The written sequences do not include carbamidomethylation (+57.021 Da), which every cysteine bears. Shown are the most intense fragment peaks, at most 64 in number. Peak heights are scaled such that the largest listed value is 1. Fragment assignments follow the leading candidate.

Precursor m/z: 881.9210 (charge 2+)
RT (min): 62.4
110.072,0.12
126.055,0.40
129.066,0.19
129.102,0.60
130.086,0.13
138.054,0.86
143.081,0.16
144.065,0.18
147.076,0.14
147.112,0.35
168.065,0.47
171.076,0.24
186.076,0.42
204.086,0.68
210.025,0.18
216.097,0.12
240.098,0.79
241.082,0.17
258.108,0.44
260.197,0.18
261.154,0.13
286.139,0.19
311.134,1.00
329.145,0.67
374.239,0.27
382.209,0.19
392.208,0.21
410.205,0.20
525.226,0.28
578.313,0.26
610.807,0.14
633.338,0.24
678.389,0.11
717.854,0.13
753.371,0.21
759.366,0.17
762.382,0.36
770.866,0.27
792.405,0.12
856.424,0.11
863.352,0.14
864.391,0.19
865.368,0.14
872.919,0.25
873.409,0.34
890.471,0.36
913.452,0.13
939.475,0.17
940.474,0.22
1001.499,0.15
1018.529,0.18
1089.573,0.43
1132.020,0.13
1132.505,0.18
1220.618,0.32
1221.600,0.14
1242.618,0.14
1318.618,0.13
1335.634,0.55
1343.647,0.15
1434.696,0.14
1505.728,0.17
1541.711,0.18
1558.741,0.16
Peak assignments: 147.112 = y1 +K | 260.197 = y2 +L | 374.239 = y3 +N | 633.338 = y5 +CV | 762.382 = y6 +E | 890.471 = y7 +K | 1018.529 = y8 +Q | 1089.573 = y9 +A | 1220.618 = y10 +M | 610.807 = y10^2 | 1335.634 = y11 +D | 1434.696 = y12 +V | 717.854 = y12^2 | 1505.728 = y13 +A | 753.371 = y13^2 | 258.108 = b2 +EQ | 329.145 = b3 +A | 129.102 = y1-18 | 130.086 = y1-17 | 1001.499 = y8-17 | 1318.618 = y11-17 | 240.098 = b2-18 | 241.082 = b2-17 | 311.134 = b3-18 | 410.205 = b4-18 | 525.226 = b5-18 | 872.919 = p-18^2 | 873.409 = p-17^2 | 286.139 = int. AVD
Hits: {"EQAVDMAQKECVNLK": "90%"}
Theoretical neutral mass: 1761.8390 Da
Mass error: -6.5 ppm
From protein: Uncharacterized protein (DPMN_088340, A0A9D4QX75)
Order not fixed by the main ion series: E1-Q2, C11-V12

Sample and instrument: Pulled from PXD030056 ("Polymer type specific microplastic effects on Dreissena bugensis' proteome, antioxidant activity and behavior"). The sample comes from Dreissena rostriformis bugensis. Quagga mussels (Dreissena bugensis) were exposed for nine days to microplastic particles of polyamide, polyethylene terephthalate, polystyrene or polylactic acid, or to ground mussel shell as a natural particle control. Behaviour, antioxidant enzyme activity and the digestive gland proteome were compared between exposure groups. The sample: material: digestive gland. Digestion protease: trypsin. Acquisition was done on Q Exactive HF-X.